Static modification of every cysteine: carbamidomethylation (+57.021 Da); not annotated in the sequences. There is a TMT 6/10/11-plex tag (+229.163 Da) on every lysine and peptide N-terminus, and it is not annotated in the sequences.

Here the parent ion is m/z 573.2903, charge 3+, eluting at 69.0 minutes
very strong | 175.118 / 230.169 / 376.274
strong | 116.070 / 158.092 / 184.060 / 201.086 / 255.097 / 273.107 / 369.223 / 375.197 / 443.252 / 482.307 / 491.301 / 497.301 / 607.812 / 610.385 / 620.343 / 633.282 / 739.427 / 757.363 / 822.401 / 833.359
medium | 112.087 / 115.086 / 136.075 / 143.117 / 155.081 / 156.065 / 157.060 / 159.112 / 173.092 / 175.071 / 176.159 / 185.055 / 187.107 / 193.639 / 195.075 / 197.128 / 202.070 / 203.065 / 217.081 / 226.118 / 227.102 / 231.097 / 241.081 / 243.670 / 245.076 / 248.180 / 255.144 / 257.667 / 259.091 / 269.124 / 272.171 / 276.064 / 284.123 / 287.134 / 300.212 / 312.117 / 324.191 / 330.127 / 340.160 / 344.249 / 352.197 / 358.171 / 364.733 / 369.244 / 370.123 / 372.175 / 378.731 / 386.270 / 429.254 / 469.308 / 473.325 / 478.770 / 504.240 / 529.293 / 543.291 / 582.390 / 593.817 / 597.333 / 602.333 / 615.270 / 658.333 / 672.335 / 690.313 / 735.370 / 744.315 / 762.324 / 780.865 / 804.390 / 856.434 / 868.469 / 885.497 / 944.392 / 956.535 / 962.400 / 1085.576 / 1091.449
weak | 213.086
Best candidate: RQLEEAEEEAQ[Deamidated]R
ID confidence: almost certain
Lower-ranked matches: none found
Modified residues: deamidation on Q11
Chemical formula: C67[13C]4H117N20[15N]O28
Calculated monoisotopic mass: 1716.8481 Da
Matched intensity: 41%
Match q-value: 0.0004
Organism: Homo sapiens
Neutral mass: 1716.849 Da
Residues the ladder does not order: A10-Q11
Annotation:
mz,ion
175.118,y1
230.169,whole tag
497.301,b2-NH3
158.092,y1-NH3
633.282,y5
607.812,b8(2+)
739.427,b4-NH3
833.359,y7
375.197,y3
610.385,b3-NH3
443.252,b5(2+)
504.240,y4
543.291,b7(2+)
112.087,imm. R-NH3
762.324,y6
868.469,b5-NH3
386.270,b1
378.731,b4(2+)
672.335,b9(2+)
962.400,y8
478.770,b6(2+)
885.497,b5
372.175,internal-LEE
257.667,b2(2+)
312.117,internal-EEA-H2O
1085.576,b7
615.270,y5-H2O
330.127,internal-EEA
193.639,b1(2+)
358.171,y3-NH3
744.315,y6-H2O
287.134,y2-NH3
1091.449,y9
944.392,y8-H2O
956.535,b6

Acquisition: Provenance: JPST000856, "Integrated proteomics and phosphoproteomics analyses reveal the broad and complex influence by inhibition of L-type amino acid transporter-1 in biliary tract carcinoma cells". The material is from Homo sapiens. Four biliary tract cancer cell lines were treated with the LAT1-specific inhibitor JPH203 to examine changes in protein expression and phosphorylation signalling. Treated and control samples of each cell line were labelled with tandem mass tags and analysed as whole proteome and as IMAC-enriched phosphoproteome, each labelled set split into several fractions. Experimental condition: strain: KKU-100; material: biliary tract cancer cells; extract: whole proteome. Proteins were subjected to digestion with trypsin. Acquisition was done on Q Exactive.